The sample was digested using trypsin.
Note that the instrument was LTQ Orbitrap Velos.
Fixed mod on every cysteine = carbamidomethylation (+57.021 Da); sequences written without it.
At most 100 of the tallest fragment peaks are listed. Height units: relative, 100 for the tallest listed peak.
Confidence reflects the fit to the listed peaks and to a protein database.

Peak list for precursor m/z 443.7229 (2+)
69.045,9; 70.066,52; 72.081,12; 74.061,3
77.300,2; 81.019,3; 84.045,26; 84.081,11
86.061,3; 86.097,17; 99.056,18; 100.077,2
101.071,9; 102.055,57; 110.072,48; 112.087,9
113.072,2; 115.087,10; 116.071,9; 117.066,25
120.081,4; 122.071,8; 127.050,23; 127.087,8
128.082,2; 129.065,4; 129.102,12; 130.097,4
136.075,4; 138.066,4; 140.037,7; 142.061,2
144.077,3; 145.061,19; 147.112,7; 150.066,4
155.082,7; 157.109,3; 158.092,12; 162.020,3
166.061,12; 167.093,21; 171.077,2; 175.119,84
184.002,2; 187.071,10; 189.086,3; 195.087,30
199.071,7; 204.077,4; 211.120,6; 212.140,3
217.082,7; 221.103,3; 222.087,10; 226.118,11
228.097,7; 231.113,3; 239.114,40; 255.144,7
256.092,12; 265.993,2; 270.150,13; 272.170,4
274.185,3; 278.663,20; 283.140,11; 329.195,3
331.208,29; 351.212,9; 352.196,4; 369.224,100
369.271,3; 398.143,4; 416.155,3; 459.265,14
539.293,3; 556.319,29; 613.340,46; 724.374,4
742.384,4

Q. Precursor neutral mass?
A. The calculation (m/z − 1.00728) × 2 returns 885.431 Da.

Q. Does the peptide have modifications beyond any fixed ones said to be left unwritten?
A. No reportable modification.

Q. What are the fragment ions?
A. 175.12 is y1 +R, 274.19 is y2 +V, 331.21 is y3 +G, 459.27 is y4 +Q, 556.32 is y5 +P, 278.66 is y5²⁺, 613.34 is y6 +G, 742.38 is y7 +E, 145.06 is b2 +GS, 157.11 is y1-H2O, 158.09 is y1-NH3, 539.29 is y5-NH3, 270.15 is y5-NH3²⁺, 724.37 is y7-H2O, 127.05 is b2-H2O, 256.09 is b3-H2O, 117.07 is a2, 283.14 is int(GPQ), 70.07 is immonium P, 72.08 is immonium V, 84.05 is immonium E-H2O, 101.07 is immonium Q, 102.06 is immonium E, 112.09 is immonium R-NH3

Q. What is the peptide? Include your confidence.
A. GSEGPQGVR - 0.99

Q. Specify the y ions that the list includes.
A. y1, y2, y3, y4, y5, y6 and y7.

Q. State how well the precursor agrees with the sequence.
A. The calculated m/z comes out at 443.7225, for an error of +0.9 ppm.